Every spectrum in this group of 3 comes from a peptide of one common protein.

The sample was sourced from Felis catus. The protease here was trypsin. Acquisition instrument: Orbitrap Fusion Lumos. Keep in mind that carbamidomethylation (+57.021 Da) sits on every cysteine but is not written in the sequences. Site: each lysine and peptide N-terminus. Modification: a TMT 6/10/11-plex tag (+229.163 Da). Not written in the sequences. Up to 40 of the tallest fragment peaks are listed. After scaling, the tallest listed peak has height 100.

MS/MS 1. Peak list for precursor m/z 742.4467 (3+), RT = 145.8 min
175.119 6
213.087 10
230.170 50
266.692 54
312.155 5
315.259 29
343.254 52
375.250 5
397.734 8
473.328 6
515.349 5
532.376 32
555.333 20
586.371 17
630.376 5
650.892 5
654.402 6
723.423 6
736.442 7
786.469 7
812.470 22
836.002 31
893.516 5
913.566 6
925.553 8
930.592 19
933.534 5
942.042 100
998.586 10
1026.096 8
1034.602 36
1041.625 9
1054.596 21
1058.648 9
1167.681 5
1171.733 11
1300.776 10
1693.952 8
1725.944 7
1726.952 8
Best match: LPDVSALELQGLIDKR
Posterior probability: 0.99
Peak identities: 175.119 (y1), 213.087 (PD internal), 230.170 (intact tag), 266.692 (y2++), 312.155 (PDV internal), 315.259 (a1), 343.254 (b1), 515.349 (y2-NH3), 532.376 (y2), 555.333 (b3), 586.371 (y8++), 630.376 (y3-NH3), 650.892 (y9++), 654.402 (b4), 723.423 (b5-H2O), 736.442 (p-H2O+++), 786.469 (y12++), 812.470 (b6), 836.002 (y13++), 893.516 (y14++), 913.566 (y6-NH3), 925.553 (b7), 930.592 (y6), 933.534 (y15-NH3++), 942.042 (y15++), 1041.625 (y7-NH3), 1054.596 (b8), 1058.648 (y7), 1167.681 (b9), 1171.733 (y8), 1300.776 (y9), 1693.952 (b14)

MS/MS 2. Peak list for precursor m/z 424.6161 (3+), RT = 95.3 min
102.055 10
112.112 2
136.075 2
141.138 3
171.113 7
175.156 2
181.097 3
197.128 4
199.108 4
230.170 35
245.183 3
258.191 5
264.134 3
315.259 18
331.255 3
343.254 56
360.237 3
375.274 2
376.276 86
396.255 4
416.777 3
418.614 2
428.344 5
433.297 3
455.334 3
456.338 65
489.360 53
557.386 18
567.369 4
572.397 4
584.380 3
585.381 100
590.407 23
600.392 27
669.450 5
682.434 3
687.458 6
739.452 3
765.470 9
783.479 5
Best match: ILEPTLK
Posterior probability: 0.98
Peak identities: 102.055 (Imm-E), 171.113 (PT-CO internal), 181.097 (PT-H2O internal), 199.108 (PT internal), 230.170 (intact tag), 245.183 (y2++), 315.259 (a1), 343.254 (b1), 376.276 (y1), 418.614 (p-H2O+++), 428.344 (a2), 456.338 (b2), 489.360 (y2), 557.386 (a3), 567.369 (b3-H2O), 572.397 (y3-H2O), 585.381 (b3), 590.407 (y3), 669.450 (y4-H2O), 682.434 (b4), 687.458 (y4), 765.470 (b5-H2O), 783.479 (b5)

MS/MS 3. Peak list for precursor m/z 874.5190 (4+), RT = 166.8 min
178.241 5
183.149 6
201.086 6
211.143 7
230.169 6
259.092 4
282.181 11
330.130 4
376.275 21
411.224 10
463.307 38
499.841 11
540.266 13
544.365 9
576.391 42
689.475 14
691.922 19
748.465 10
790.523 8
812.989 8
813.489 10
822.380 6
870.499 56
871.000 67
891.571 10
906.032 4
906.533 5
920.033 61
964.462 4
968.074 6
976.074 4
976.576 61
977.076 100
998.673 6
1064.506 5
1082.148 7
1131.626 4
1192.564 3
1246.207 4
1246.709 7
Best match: LAQKVPTADLEDVLPLAEEITTILSK
Posterior probability: 0.99
Peak identities: 183.149 (LP-CO internal), 201.086 (AE internal), 211.143 (LP internal), 230.169 (intact tag), 259.092 (EE internal), 282.181 (PLA internal), 330.130 (AEE internal), 376.275 (y1), 411.224 (PLAE internal), 463.307 (y2), 499.841 (b5++), 540.266 (PLAEE internal), 576.391 (y3), 689.475 (y4), 691.922 (b9++), 748.465 (b10++), 790.523 (y5), 812.989 (b11++), 813.489 (b11++ isotope), 870.499 (b12++), 871.000 (b12++ isotope), 891.571 (y6), 920.033 (b13++), 976.576 (b14++), 977.076 (b14++ isotope), 998.673 (b5), 1246.207 (b19++), 1246.709 (b19++ isotope)

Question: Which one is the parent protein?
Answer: Vitamin D-binding protein (GC, A0ABI7XRM3).

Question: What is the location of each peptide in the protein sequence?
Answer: LAQKVPTADLEDVLPLAEEITTILSK (239-264), ILEPTLK (364-370), LPDVSALELQGLIDKR (430-445).

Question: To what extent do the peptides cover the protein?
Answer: 49 of 474 amino acid residues (10%).